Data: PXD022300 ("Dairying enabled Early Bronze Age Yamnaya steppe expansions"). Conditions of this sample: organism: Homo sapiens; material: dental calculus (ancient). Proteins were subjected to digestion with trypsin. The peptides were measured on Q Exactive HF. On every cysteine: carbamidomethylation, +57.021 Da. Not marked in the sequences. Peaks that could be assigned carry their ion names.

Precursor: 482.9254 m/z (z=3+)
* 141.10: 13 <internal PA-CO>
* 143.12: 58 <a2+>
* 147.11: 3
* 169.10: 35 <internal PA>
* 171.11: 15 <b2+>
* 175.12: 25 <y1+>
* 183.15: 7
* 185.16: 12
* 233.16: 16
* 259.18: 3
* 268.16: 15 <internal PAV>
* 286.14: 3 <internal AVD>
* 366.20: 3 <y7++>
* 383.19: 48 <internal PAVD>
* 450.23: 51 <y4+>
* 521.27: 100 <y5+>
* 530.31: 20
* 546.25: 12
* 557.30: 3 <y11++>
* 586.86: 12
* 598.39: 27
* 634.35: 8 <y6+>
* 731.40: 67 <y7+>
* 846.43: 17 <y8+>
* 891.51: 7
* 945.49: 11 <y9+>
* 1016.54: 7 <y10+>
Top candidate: GIYPAVDPLASTSR
How sure: high
Could also be: -
Monoisotopic mass: 1445.7514 Da
Matched intensity: 80%
Observed mass: 1445.754 Da
Order taken from the database: G1-I2, S11-S13